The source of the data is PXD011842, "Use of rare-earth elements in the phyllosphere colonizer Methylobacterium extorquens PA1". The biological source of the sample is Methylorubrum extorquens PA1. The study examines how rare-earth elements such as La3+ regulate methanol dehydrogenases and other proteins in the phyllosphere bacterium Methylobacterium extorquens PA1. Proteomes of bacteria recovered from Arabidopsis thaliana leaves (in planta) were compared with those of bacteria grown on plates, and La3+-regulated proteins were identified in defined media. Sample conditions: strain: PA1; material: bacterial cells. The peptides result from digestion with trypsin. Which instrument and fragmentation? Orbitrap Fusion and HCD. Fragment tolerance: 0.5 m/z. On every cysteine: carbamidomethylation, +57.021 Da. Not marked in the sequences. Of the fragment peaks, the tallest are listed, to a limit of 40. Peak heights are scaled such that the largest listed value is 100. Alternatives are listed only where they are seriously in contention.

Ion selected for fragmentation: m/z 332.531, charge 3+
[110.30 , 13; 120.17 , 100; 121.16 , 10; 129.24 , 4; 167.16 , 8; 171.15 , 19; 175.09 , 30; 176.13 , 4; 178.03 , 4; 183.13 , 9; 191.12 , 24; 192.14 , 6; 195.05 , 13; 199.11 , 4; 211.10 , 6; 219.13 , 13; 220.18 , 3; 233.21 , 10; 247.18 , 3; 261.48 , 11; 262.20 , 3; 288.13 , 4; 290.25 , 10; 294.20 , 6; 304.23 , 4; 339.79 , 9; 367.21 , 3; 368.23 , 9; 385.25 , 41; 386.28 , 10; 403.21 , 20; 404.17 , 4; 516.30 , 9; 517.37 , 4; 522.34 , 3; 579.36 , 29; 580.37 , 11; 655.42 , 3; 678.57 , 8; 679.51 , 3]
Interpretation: AFVVGHPIR
Match confidence: very high, 99%
Not ruled out: none
Mods: none
Molecular formula: C47H74N14O10
Calculated monoisotopic mass: 994.5712 Da
Backbone bonds with an ion: 7 of 8
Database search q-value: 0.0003
Species: Methylorubrum extorquens
Explained peaks: 120.17 imm(F); 175.09 y1; 191.12 a2; 219.13 b2; 261.48 y4 2+; 288.13 y2; 290.25 y5 2+ or a3; 339.79 y6 2+; 367.21 y3-H2O; 368.23 y3-NH3; 385.25 y3; 386.28 y3 isotope; 522.34 y4; 579.36 y5; 580.37 y5 isotope